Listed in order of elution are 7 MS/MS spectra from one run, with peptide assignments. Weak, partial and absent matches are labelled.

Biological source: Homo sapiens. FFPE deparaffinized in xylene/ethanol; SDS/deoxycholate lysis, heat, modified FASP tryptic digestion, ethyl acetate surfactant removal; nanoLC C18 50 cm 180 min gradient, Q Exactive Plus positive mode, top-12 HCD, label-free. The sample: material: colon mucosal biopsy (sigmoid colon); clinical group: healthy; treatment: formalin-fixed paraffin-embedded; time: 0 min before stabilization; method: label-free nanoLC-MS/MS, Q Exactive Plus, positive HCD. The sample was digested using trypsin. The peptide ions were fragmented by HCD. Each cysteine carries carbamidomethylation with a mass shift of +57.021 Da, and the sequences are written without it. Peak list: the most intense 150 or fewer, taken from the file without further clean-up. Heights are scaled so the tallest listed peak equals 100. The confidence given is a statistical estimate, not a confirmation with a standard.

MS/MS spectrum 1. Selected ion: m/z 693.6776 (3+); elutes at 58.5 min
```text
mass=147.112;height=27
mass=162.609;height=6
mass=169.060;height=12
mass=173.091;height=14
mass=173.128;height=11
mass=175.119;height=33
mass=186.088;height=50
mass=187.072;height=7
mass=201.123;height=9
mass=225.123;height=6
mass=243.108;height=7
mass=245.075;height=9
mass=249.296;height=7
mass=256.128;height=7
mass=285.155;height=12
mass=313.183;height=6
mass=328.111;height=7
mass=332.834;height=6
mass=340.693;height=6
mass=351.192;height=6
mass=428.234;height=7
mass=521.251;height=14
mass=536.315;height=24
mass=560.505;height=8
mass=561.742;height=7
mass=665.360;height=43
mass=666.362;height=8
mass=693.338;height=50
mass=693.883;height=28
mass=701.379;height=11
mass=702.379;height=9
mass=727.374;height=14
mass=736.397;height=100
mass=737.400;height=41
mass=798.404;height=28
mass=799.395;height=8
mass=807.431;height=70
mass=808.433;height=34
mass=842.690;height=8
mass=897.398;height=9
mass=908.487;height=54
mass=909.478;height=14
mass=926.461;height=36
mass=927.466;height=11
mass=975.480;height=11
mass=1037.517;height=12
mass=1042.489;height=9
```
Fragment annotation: 175.119 is y1 | 536.315 is y4 | 665.360 is y5 | 736.397 is y6 | 807.431 is y7 | 908.487 is y8 | 1037.517 is y9 | 727.374 is b6 | 798.404 is b7 | 926.461 is b8 | 521.251 is b9^2+ | 225.123 is b2-NH3 | 693.338 is parent^3+ | 173.091 is internal-TA | 187.072 is internal-DA | 245.075 is internal-DE | 666.362 is y5 13C | 737.400 is y6 13C | 808.433 is y7 13C | 927.466 is b8 13C
Matches:
#1 LQDRVDAQDETAAEFTLR isolated at M+1, probable
Taxon: Homo sapiens

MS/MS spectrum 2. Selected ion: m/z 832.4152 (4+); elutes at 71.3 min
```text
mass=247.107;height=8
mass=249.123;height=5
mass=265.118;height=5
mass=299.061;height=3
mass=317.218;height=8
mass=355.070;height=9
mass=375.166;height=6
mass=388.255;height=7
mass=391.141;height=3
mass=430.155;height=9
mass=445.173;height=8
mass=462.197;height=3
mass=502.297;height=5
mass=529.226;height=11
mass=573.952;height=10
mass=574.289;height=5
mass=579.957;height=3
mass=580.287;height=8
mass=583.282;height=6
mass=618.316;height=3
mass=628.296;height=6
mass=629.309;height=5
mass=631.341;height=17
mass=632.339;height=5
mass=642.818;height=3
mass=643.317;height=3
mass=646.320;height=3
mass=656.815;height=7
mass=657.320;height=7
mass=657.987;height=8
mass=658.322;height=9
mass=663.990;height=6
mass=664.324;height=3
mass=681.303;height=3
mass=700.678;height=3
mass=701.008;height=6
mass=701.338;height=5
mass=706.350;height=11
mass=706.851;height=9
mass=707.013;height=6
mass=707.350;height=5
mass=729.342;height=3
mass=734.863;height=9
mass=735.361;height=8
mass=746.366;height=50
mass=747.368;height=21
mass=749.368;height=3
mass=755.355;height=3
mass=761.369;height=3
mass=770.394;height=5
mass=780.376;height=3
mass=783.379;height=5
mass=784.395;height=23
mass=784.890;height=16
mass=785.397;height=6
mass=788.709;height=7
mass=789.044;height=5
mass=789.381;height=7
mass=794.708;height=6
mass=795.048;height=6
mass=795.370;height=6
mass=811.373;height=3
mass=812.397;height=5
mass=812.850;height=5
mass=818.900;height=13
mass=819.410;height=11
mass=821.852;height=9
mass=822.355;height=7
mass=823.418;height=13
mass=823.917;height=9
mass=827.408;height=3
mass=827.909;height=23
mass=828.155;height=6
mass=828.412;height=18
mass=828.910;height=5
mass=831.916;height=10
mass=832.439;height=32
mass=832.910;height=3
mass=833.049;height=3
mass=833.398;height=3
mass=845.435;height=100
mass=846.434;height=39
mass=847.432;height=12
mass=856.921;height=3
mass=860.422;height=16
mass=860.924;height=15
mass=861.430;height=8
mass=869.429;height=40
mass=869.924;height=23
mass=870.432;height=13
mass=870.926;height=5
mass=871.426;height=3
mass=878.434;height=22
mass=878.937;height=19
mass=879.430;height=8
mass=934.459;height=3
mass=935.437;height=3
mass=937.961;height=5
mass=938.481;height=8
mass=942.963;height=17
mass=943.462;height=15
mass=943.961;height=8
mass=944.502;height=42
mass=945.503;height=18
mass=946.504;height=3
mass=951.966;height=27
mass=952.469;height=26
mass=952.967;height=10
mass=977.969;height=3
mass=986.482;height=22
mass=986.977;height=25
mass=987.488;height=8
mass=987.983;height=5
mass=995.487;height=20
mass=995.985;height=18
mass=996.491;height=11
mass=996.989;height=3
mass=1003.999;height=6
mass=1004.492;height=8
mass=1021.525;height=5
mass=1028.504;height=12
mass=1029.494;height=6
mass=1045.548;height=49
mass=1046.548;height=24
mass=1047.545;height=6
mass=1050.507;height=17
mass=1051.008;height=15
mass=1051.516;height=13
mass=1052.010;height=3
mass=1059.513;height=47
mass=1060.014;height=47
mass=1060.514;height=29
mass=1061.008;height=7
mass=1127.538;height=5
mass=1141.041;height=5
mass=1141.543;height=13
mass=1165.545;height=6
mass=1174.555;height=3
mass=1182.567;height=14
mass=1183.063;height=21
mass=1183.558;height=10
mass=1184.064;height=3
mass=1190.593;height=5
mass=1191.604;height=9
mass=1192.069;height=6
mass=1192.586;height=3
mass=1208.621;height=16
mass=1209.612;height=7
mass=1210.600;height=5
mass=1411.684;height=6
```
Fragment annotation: 317.218 is y3 | 388.255 is y4 | 502.297 is y5 | 631.341 is y6 | 746.366 is y7 | 845.435 is y8 | 944.502 is y9 | 1045.548 is y10 | 1208.621 is y11 | 812.397 is y22^3+ | 249.123 is b2 | 681.303 is b6 | 1028.504 is b9 | 1165.545 is b10 | 583.282 is b10^2+ | 656.815 is b11^2+ | 1411.684 is b12 | 706.350 is b12^2+ | 734.863 is b13^2+ | 784.395 is b14^2+ | 827.909 is b15^2+ | 878.434 is b16^2+ | 951.966 is b17^2+ | 995.487 is b18^2+ | 663.990 is b18^3+ | 1059.513 is b19^2+ | 1141.041 is b20^2+ | 794.708 is b21^3+ | 729.342 is y7-NH3 | 1190.593 is y11-H2O | 827.408 is y15-H2O^2+ | 391.141 is b3-H2O | 818.900 is b15-H2O^2+ | 869.429 is b16-H2O^2+ | 942.963 is b17-H2O^2+ | 986.482 is b18-H2O^2+ | 1050.507 is b19-H2O^2+ | 1182.567 is b21-H2O^2+ | 247.107 is internal-YT-H2O | 265.118 is internal-YT | 430.155 is internal-DENA | 632.339 is y6 13C | 657.320 is b11^2+ 13C | 664.324 is b18^3+ 13C | 706.851 is b12^2+ 13C | 707.350 is b12^2+ 13C2 | 735.361 is b13^2+ 13C | 747.368 is y7 13C | 795.048 is b21^3+ 13C | 828.412 is b15^2+ 13C | 828.910 is b15^2+ 13C2 | 846.434 is y8 13C | 847.432 is y8 13C2 | 869.924 is b16-H2O^2+ 13C | 870.432 is b16-H2O^2+ 13C2 | 870.926 is b16-H2O^2+ 13C3 | 878.937 is b16^2+ 13C | 943.462 is b17-H2O^2+ 13C | 943.961 is b17-H2O^2+ 13C2 | 945.503 is y9 13C | 946.504 is y9 13C2 | 952.469 is b17^2+ 13C | 952.967 is b17^2+ 13C2 | 986.977 is b18-H2O^2+ 13C | 995.985 is b18^2+ 13C | 996.491 is b18^2+ 13C2 | 996.989 is b18^2+ 13C3 | 1046.548 is y10 13C | 1047.545 is y10 13C2 | 1051.008 is b19-H2O^2+ 13C | 1051.516 is b19-H2O^2+ 13C2 | 1052.010 is b19-H2O^2+ 13C3 | 1060.014 is b19^2+ 13C | 1060.514 is b19^2+ 13C2 | 1061.008 is b19^2+ 13C3 | 1141.543 is b20^2+ 13C | 1183.063 is b21-H2O^2+ 13C | 1183.558 is b21-H2O^2+ 13C2 | 1184.064 is b21-H2O^2+ 13C3 | 1191.604 is y11-H2O 13C
Matches:
#1 FTCSGKPIHHFVGVSTFSQYTVVDENAVAK isolated at M+1, probable
Taxon: Homo sapiens

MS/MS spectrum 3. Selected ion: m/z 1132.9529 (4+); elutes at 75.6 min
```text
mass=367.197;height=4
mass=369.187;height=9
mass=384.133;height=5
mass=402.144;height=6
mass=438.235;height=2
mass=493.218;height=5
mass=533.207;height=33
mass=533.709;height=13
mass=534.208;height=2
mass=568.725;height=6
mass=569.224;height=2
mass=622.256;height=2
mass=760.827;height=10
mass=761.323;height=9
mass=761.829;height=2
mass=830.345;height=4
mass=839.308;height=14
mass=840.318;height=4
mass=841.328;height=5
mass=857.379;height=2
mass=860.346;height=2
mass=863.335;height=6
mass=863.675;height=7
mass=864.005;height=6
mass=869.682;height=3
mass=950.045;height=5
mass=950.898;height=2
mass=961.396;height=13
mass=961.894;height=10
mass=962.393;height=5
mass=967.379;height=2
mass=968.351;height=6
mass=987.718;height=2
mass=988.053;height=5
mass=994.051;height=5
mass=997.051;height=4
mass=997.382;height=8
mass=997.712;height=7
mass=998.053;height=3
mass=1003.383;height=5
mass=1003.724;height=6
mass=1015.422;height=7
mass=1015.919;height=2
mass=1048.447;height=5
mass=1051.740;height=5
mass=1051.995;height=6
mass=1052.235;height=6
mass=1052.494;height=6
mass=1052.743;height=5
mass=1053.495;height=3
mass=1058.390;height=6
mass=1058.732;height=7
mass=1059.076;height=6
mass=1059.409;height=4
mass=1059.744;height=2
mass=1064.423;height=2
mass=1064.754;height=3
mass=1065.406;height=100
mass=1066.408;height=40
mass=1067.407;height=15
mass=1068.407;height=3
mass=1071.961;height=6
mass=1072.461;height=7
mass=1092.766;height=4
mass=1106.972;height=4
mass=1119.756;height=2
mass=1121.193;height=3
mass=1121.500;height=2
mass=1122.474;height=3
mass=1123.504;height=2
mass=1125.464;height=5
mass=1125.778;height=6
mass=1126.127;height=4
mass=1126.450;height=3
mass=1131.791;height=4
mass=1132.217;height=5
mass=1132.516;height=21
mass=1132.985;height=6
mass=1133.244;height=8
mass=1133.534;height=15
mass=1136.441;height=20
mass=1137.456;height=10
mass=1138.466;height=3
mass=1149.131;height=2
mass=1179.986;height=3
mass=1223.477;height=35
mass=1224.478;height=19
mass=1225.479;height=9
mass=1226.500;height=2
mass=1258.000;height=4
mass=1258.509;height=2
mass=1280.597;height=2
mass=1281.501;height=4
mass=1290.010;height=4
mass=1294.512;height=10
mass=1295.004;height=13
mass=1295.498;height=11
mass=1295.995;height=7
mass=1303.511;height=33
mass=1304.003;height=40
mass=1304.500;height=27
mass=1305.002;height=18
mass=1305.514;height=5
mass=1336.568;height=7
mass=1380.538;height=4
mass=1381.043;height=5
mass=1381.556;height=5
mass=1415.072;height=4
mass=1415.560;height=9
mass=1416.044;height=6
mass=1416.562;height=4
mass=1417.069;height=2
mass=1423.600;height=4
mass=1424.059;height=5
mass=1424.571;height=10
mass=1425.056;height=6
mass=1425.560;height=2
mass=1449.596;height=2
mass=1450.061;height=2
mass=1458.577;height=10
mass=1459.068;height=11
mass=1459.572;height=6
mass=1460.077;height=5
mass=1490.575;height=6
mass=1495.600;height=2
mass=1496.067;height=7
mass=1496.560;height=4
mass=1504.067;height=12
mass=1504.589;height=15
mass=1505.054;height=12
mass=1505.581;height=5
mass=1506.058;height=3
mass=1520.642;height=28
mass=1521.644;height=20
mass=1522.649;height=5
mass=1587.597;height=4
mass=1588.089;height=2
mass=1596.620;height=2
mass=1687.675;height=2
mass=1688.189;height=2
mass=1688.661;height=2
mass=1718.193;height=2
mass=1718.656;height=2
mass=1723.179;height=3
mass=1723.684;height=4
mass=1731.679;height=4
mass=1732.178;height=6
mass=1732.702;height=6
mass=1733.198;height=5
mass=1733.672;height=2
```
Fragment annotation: 493.218 is y4 | 622.256 is y5 | 839.308 is y7 | 968.351 is y8 | 1065.406 is y9 | 533.207 is y9^2+ | 1136.441 is y10 | 568.725 is y10^2+ | 1223.477 is y11 | 1336.568 is y12 | 1423.600 is y13 | 1520.642 is y14 | 760.827 is y14^2+ | 961.396 is y18^2+ | 1718.193 is y31^2+ | 1505.054 is b25^2+ | 1732.702 is b30^2+ | 1416.044 is b24-H2O^2+ | 1496.067 is b25-H2O^2+ | 1688.661 is b29-NH3^2+ | 402.144 is internal-SCPG | 533.709 is y9^2+ 13C | 534.208 is y9^2+ 13C2 | 569.224 is y10^2+ 13C | 761.323 is y14^2+ 13C | 761.829 is y14^2+ 13C2 | 840.318 is y7 13C | 961.894 is y18^2+ 13C | 962.393 is y18^2+ 13C2 | 1066.408 is y9 13C | 1067.407 is y9 13C2 | 1068.407 is y9 13C3 | 1224.478 is y11 13C | 1225.479 is y11 13C2 | 1496.560 is b25-H2O^2+ 13C | 1521.644 is y14 13C | 1522.649 is y14 13C2 | 1733.198 is b30^2+ 13C
Matches:
#1 [Acetyl]-PDFCPFQCPAHSHYELCGDSCPGSCPSLSAPEGCESACR, probable
Precursor mass error: +7.7 ppm
Taxon: Homo sapiens

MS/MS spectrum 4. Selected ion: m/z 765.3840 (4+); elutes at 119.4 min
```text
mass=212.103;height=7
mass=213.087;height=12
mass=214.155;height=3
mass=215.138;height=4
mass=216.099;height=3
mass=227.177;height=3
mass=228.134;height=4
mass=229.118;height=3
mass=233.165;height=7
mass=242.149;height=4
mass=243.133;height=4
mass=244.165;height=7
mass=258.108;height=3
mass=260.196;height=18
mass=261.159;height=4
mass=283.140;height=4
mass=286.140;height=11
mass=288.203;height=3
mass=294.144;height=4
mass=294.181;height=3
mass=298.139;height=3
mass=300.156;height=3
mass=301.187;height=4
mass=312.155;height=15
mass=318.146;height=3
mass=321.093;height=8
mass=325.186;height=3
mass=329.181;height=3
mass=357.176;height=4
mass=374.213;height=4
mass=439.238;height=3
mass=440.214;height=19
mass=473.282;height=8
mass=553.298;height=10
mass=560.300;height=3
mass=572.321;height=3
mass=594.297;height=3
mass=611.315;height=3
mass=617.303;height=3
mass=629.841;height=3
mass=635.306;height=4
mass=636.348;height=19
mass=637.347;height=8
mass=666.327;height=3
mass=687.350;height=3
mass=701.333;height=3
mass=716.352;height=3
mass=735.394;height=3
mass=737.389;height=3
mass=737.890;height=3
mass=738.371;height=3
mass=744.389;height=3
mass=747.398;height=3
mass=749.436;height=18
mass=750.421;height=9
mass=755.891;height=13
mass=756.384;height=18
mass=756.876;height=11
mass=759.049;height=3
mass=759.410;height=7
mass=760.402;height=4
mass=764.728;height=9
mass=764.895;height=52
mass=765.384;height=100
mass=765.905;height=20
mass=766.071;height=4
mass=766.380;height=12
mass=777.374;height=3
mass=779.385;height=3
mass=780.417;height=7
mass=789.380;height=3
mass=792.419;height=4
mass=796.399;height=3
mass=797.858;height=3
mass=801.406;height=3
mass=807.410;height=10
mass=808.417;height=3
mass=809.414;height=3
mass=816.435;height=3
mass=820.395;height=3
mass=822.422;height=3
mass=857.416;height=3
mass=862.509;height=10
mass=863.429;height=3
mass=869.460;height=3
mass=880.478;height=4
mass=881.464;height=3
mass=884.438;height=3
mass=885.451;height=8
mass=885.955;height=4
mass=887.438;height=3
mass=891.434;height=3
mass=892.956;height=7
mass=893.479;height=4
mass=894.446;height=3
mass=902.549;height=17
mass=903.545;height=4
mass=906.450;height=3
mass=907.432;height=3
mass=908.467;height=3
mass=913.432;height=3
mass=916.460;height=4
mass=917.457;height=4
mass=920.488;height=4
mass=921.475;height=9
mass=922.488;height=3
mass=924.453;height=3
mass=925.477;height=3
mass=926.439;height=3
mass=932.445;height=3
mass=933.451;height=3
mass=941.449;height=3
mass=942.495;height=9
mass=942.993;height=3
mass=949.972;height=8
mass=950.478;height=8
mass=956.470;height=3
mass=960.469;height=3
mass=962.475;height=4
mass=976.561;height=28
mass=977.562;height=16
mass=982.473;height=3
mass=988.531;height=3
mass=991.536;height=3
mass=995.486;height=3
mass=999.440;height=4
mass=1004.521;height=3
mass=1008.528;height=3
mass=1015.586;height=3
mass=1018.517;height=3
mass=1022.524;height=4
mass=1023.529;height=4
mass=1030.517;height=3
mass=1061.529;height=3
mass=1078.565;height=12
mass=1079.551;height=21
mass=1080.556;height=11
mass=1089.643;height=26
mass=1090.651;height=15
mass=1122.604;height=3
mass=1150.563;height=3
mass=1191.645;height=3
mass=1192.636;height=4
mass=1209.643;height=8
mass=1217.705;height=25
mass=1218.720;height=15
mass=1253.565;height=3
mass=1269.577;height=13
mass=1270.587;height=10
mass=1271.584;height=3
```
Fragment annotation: 374.213 is y3 | 473.282 is y4 | 636.348 is y5 | 749.436 is y6 | 862.509 is y7 | 976.561 is y8 | 1089.643 is y9 | 1217.705 is y10 | 716.352 is b5 | 1269.577 is b10-H2O | 312.155 is internal-DPV | 325.186 is internal-PVQ | 440.214 is internal-DPVQ | 637.347 is y5 13C | 977.562 is y8 13C | 1090.651 is y9 13C | 1270.587 is b10-H2O 13C | 1271.584 is b10-H2O 13C2
Matches:
#1 [Carbamyl]-KFFYSDQNVDSRDPVQLNLLYVQAR, probable
Precursor mass error: -7.8 ppm

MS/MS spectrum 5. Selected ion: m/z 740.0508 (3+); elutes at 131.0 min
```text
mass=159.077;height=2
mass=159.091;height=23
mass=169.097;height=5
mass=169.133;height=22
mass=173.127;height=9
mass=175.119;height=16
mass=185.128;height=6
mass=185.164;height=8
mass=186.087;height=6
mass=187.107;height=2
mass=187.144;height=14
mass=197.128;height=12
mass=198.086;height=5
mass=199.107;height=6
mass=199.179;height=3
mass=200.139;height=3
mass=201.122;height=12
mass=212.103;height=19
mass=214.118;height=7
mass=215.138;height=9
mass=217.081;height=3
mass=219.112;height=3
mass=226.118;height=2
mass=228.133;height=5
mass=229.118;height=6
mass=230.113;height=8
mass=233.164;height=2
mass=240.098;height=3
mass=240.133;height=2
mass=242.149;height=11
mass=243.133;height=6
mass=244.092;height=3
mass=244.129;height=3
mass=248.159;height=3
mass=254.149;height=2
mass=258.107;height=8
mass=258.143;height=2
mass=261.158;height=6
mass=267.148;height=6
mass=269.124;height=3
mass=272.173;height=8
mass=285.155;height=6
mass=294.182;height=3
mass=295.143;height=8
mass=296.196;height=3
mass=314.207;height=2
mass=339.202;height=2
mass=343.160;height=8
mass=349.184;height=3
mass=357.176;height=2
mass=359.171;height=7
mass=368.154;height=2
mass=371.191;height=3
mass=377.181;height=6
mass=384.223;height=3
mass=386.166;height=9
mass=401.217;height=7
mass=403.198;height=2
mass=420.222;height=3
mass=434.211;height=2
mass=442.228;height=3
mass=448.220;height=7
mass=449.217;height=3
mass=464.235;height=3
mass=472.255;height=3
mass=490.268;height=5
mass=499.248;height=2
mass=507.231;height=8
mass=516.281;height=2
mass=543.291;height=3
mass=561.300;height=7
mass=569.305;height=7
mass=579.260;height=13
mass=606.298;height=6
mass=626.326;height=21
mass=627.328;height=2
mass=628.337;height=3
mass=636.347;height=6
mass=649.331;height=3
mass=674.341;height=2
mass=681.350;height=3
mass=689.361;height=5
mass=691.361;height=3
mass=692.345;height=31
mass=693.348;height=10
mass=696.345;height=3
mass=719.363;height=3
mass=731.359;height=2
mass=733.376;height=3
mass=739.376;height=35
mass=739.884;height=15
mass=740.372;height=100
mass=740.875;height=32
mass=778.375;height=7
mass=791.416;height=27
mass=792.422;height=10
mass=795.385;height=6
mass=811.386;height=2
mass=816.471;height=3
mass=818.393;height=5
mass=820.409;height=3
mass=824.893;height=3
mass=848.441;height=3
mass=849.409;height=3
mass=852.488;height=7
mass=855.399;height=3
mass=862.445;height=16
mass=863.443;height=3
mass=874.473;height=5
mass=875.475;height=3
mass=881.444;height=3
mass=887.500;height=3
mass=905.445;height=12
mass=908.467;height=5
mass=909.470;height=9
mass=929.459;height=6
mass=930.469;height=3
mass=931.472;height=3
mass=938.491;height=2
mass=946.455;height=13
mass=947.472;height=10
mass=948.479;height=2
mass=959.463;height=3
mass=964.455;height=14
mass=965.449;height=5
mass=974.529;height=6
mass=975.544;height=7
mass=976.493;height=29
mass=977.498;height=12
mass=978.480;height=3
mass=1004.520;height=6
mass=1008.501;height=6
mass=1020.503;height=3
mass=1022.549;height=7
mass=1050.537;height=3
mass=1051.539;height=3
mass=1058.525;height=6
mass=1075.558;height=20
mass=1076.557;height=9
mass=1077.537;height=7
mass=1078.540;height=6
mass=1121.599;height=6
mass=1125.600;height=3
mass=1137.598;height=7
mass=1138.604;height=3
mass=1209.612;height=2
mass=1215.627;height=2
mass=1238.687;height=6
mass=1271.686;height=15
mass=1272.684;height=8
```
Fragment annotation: 248.159 is y2 | 464.235 is y4 | 579.260 is y5 | 692.345 is y6 | 791.416 is y7 | 862.445 is y8 | 976.493 is y9 | 1075.558 is y10 | 1271.686 is y12 | 636.347 is y12^2+ | 159.077 is b2 | 230.113 is b3 | 377.181 is b4 | 448.220 is b5 | 561.300 is b6 | 689.361 is b7 | 818.393 is b8 | 946.455 is b9 | 674.341 is y6-H2O | 959.463 is y9-NH3 | 1058.525 is y10-NH3 | 691.361 is y13-H2O^2+ | 820.409 is y15-NH3^2+ | 212.103 is b3-H2O | 359.171 is b4-H2O | 543.291 is b6-H2O | 349.184 is a4 | 420.222 is a5 | 285.155 is internal-VNA | 296.196 is internal-PVV | 368.154 is internal-QEQ-H2O | 371.191 is internal-LQE | 384.223 is internal-VVNA | 386.166 is internal-QEQ | 442.228 is internal-ALQE | 499.248 is internal-LQEQ | 693.348 is y6 13C | 792.422 is y7 13C | 863.443 is y8 13C | 977.498 is y9 13C | 1076.557 is y10 13C | 1272.684 is y12 13C
Matches:
#1 ASAFALQEQPVVNAVIDDTTK isolated at M+1, probable
Taxon: Homo sapiens

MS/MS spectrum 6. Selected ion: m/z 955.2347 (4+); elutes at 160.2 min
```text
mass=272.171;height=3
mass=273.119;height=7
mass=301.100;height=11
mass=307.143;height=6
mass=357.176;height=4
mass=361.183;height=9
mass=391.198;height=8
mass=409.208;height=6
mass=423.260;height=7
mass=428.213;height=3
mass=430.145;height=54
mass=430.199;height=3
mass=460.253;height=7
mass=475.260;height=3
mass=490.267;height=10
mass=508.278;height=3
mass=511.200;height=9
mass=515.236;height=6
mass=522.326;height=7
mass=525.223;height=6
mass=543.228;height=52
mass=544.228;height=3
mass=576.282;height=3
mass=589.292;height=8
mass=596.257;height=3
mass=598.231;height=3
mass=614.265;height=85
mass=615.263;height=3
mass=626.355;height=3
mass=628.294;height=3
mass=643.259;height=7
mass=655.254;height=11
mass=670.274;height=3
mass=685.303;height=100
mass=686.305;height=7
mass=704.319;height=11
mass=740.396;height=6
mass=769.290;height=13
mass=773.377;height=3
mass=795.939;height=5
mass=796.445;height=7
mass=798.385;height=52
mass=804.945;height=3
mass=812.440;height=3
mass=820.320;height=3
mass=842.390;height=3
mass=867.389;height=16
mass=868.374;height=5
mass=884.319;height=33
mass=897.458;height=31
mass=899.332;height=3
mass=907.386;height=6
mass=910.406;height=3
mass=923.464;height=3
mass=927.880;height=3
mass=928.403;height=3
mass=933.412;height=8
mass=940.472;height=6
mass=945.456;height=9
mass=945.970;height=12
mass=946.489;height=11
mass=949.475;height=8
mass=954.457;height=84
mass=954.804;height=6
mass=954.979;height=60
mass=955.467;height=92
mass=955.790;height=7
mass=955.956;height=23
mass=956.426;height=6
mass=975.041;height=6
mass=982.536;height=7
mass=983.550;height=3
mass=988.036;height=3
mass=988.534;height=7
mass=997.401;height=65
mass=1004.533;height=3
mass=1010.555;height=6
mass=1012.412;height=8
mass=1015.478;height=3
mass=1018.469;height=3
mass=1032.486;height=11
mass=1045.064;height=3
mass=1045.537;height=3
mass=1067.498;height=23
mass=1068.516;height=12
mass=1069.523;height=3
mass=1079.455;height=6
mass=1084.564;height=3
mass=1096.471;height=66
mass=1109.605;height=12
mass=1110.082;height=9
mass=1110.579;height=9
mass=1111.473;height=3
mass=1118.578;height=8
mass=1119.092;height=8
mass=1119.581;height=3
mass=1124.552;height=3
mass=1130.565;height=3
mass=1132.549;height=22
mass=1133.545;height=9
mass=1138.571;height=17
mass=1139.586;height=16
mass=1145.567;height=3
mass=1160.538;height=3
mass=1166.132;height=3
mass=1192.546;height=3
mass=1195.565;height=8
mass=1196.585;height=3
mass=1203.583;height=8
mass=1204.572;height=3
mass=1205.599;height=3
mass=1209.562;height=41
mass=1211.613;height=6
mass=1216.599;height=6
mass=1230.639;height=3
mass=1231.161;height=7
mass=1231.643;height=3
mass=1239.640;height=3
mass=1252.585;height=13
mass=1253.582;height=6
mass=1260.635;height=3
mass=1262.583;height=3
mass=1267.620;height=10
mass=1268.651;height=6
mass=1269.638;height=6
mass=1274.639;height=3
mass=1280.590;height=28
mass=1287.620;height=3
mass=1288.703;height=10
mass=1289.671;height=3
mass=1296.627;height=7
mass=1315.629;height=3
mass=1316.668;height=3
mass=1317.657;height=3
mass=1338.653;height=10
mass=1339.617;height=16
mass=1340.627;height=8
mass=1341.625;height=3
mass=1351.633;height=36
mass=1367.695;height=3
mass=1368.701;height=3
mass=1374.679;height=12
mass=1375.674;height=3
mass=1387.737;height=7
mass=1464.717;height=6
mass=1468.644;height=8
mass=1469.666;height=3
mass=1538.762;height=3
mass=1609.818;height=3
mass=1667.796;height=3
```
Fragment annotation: 361.183 is y3 | 460.253 is y4 | 589.292 is y5 | 704.319 is y6 | 867.389 is y7 | 1067.498 is y9 | 1195.565 is y10 | 1252.585 is y11 | 1339.617 is y12 | 1468.644 is y13 | 626.355 is b6 | 804.945 is b15^2+ | 1118.578 is b21^2+ | 1239.640 is b23^2+ | 1287.620 is y23-NH3^2+ | 409.208 is b4-NH3 | 508.278 is b5-NH3 | 795.939 is b15-H2O^2+ | 796.445 is b15-NH3^2+ | 988.036 is b19-H2O^2+ | 988.534 is b19-NH3^2+ | 1045.064 is b20-H2O^2+ | 1109.605 is b21-H2O^2+ | 1110.082 is b21-NH3^2+ | 1166.132 is b22-H2O^2+ | 1230.639 is b23-H2O^2+ | 1231.161 is b23-NH3^2+ | 1274.639 is b24-NH3^2+ | 954.979 is parent^4+ | 1110.579 is b21-NH3^2+ 13C | 1253.582 is y11 13C | 1340.627 is y12 13C | 1341.625 is y12 13C2
Matches:
#1 QPVTVTELVDSGILRPSTVNELESGQISYDEVGER isolated at M+1, favoured
#2 Q[Deamidated]PVTVTELVDSGILRPSTVNELESGQISYDEVGER, outside chance
Taxon: Homo sapiens

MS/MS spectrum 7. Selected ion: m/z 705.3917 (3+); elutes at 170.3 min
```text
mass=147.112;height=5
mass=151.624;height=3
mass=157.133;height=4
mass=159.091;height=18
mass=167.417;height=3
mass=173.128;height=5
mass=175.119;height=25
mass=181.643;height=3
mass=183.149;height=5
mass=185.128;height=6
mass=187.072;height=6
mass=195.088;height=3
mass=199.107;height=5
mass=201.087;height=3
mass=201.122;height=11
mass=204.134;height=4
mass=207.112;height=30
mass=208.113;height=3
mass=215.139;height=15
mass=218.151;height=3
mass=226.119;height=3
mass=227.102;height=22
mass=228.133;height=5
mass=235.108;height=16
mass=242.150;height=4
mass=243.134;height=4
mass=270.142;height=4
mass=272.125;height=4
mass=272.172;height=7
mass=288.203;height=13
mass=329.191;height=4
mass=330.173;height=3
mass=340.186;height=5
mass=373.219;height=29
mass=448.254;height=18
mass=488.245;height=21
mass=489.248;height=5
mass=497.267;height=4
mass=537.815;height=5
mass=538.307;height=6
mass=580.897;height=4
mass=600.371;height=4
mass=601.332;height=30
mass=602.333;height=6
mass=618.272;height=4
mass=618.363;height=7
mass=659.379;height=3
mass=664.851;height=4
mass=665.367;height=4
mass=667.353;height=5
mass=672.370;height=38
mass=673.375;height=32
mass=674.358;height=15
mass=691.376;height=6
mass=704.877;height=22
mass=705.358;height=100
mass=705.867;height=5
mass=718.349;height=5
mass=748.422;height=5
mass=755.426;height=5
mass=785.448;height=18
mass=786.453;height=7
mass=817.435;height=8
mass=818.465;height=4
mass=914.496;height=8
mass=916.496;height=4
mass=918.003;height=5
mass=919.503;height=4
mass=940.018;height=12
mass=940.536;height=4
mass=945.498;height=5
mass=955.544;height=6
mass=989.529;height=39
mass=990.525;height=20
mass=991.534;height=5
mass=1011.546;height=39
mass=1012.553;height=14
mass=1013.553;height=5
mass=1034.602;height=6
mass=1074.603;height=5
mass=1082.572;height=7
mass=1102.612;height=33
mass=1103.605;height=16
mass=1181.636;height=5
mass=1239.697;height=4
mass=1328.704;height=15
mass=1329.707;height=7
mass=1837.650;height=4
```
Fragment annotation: 175.119 is y1 | 272.172 is y2 | 373.219 is y3 | 488.245 is y4 | 601.332 is y5 | 672.370 is y6 | 785.448 is y7 | 914.496 is y8 | 1011.546 is y9 | 497.267 is y9-H2O^2+ | 340.186 is internal-LPE | 489.248 is y4 13C | 602.333 is y5 13C | 673.375 is y6 13C | 786.453 is y7 13C | 1012.553 is y9 13C | 1013.553 is y9 13C2
Matches:
#1 [Carbamyl]-SFDKLLKDLPELALDTPR, favoured
#2 SFDKLLK[Carbamyl]DLPELALDTPR, outside chance
#3 SFDK[Carbamyl]LLKDLPELALDTPR, outside chance
The site of the modification is ambiguous.
Taxon: Homo sapiens